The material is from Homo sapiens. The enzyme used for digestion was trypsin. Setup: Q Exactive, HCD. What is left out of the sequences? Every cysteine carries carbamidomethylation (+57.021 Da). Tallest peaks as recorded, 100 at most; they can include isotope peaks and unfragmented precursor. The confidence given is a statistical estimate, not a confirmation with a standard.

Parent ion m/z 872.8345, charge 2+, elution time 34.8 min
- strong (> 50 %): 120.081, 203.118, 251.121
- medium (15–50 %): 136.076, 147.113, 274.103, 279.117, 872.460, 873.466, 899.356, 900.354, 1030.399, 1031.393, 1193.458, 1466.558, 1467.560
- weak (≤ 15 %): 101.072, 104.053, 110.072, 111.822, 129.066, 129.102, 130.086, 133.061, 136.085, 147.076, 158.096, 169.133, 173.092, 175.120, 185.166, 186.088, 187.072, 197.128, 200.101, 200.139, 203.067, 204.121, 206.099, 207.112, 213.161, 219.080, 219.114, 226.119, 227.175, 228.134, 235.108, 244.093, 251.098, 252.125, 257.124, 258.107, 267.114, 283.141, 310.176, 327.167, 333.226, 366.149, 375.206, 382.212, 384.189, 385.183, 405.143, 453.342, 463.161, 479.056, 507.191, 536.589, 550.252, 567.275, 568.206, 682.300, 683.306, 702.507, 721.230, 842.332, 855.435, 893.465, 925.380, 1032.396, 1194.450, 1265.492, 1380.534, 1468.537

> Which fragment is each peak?
101.072 imm(Q), 104.053 imm(M), 120.081 imm(F), 129.102 y1-H2O, 130.086 y1-NH3, 136.076 imm(Y), 147.113 y1, 187.072 int DA, 203.067 int SD, 207.112 int AY-CO, 219.080 int MS, 235.108 int AY, 244.093 int DQ, 251.121 a2, 252.125 a2 isotope, 258.107 int QE, 274.103 int SDA, 279.117 b2, 310.176 y2, 366.149 b3, 405.143 int MSDA, 463.161 b4-H2O, 507.191 y8-NH3++, 550.252 y4-NH3, 567.275 y4, 682.300 y5, 683.306 y5 isotope, 842.332 y6, 899.356 y7, 900.354 y7 isotope, 1030.399 y8, 1031.393 y8 isotope, 1032.396 y8 2nd isotope, 1193.458 y9, 1466.558 y12, 1467.560 y12 isotope

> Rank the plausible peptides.
1. FMSDAYMGCDQEYK	99%

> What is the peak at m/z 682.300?
The peak at m/z 682.300 belongs to y5, i.e. the last 5 residues (DQEYK), charge 1+.